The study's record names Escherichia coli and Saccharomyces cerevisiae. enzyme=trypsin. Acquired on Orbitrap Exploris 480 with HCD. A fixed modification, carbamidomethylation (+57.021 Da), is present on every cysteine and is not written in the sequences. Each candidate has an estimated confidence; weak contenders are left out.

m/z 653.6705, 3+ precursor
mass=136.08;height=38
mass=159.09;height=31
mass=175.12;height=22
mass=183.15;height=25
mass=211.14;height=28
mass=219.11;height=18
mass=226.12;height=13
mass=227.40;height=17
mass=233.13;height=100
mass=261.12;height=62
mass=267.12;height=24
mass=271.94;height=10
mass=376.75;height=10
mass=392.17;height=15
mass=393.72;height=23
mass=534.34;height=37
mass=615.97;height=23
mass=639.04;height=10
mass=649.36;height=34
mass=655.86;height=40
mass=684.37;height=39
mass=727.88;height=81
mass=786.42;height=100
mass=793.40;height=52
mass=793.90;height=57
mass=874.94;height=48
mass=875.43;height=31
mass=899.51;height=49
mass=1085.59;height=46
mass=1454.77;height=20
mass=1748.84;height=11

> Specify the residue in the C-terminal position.
R (arginine).

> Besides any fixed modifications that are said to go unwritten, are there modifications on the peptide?
No, none.

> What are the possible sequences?
IPYMSGPQWLHDFVLR [0.99]

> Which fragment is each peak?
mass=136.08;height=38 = immonium Y
mass=159.09;height=31 = immonium W
mass=175.12;height=22 = y1
mass=183.15;height=25 = a2
mass=211.14;height=28 = b2
mass=219.11;height=18 = ?
mass=226.12;height=13 = int(PQ)
mass=227.40;height=17 = ?
mass=233.13;height=100 = int(PY-CO)
mass=261.12;height=62 = int(PY)
mass=267.12;height=24 = ?
mass=271.94;height=10 = ?
mass=376.75;height=10 = ?
mass=392.17;height=15 = ?
mass=393.72;height=23 = y6++
mass=534.34;height=37 = y4
mass=615.97;height=23 = y15+++
mass=639.04;height=10 = ?
mass=649.36;height=34 = y5
mass=655.86;height=40 = y10++
mass=684.37;height=39 = y11++
mass=727.88;height=81 = y12++
mass=786.42;height=100 = y6
mass=793.40;height=52 = y13++
mass=793.90;height=57 = y13++ 13C
mass=874.94;height=48 = y14++
mass=875.43;height=31 = ?
mass=899.51;height=49 = y7
mass=1085.59;height=46 = y8
mass=1454.77;height=20 = y12
mass=1748.84;height=11 = y14